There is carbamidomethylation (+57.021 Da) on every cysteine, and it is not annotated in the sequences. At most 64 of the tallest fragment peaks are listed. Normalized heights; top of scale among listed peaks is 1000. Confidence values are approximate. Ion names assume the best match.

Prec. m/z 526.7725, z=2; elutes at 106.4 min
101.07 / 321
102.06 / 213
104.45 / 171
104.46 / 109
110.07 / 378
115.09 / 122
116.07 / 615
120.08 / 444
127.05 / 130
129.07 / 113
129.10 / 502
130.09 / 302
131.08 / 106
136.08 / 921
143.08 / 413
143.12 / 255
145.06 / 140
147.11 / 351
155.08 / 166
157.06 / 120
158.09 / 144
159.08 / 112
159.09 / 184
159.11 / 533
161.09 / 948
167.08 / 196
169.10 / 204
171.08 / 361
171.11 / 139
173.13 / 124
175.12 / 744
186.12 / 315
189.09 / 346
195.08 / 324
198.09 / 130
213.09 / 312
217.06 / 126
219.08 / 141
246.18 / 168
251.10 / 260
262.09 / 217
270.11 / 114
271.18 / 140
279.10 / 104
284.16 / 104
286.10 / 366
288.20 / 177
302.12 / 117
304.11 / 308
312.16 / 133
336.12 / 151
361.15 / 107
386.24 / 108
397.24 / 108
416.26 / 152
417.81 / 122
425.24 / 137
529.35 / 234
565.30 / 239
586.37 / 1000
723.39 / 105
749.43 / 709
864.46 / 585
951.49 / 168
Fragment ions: 175.12 = y1 | 288.20 = y2 | 416.26 = y3 | 529.35 = y4 | 586.37 = y5 | 749.43 = y6 | 864.46 = y7 | 951.49 = y8 | 189.09 = b2 | 304.11 = b3 | 158.09 = y1-17 | 271.18 = y2-17 | 171.08 = b2-18 | 286.10 = b3-18 | 161.09 = a2 | 143.12 = int(GL-28) | 171.11 = int(GL) | 251.10 = int(DY-28) | 279.10 = int(DY) | 336.12 = int(DYG) | 101.07 = immonium Q | 136.08 = immonium Y
Peptide: TSDYGLQLR
Match confidence: 99%
Alternatives: none
Modified residues: none
Calculated monoisotopic mass: 1051.5298 Da
Mass error: +0.6 ppm
Matched intensity: 49%
Bonds covered: 8 of 8
Protein: Small ribosomal subunit protein uS4 (rpsD, P0A4C6)
Position in protein: 49-57
Organism: Bordetella bronchiseptica
Measured neutral mass: 1051.530 Da
Order not fixed by the main ion series: none

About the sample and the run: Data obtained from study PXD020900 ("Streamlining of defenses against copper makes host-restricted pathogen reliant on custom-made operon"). The specimen is from Bordetella bronchiseptica. Recorded for this sample: material: cells; medium: Stainer-Scholte medium. The proteins were cleaved with trypsin. Source instrument: Q Exactive.